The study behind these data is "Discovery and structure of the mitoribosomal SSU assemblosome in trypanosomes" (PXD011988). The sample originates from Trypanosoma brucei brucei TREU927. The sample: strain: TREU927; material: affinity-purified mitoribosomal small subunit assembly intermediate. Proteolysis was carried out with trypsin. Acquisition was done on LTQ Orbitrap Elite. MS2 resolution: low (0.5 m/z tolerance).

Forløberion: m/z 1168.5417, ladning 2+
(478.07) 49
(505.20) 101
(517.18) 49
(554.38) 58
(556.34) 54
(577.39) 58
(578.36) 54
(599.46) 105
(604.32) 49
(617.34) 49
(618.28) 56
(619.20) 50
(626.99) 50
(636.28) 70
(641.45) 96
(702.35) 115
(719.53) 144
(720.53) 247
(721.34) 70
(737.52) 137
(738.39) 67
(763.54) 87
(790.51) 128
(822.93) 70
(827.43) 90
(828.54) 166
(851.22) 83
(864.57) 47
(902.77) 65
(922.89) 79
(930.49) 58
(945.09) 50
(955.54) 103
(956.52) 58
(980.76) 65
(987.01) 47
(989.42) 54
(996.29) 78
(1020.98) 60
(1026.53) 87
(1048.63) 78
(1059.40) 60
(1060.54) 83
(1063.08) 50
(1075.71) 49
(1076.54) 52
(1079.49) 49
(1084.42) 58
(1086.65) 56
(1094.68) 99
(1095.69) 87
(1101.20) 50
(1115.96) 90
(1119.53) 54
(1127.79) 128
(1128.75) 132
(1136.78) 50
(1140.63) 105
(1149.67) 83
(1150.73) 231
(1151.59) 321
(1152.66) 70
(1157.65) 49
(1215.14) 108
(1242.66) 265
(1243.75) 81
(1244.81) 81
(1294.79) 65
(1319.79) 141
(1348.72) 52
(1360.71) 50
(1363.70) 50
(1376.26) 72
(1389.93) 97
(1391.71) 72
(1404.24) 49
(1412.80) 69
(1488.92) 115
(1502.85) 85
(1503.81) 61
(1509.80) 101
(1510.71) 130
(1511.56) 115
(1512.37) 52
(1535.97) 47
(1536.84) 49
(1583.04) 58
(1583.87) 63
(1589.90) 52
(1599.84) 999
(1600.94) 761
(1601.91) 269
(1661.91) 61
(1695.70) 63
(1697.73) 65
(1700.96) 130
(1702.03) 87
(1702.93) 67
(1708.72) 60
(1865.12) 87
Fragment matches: y4 = 554.38, y5 +S = 641.45, y6 +W = 827.43, y7 +Q = 955.54, y8 +A = 1026.53, y9 +T = 1127.79, y10 +D = 1242.66, y11 +F = 1389.93, y12 +L = 1502.85, y13 +P = 1599.84, y14 +T = 1700.96, y14²⁺ = 851.22, b5 = 636.28, b6 +T = 737.52, b9 +PLF = 1094.68, b13 = 1509.80, b5-H2O = 618.28, b6-H2O = 719.53, b8-NH3 = 930.49, b9-H2O = 1076.54, b12-H2O = 1363.70, b6 M+1 = 738.39, y7 M+1 = 956.52, b9 M+1 = 1095.69, y10 M+1 = 1243.75, y12 M+1 = 1503.81, y13 M+1 = 1600.94, y14 M+1 = 1702.03
Sequences that fit:
  DGWNYTPLFDTAQWSFM[+15.9949]LK (prob. 99%)
PTMs: oxidation on M17
Calculated monoisotopic mass: 2335.0620 Da
Error: +2.9 ppm
Share of listed intensity explained: 41%
Bond coverage: 11 of 18
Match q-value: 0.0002
Protein match: Uncharacterized protein (Tb06.4M18.330, Q584U8)
Protein positions: 187-205
Organism: Trypanosoma brucei
Precursor neutral mass: 2335.069 Da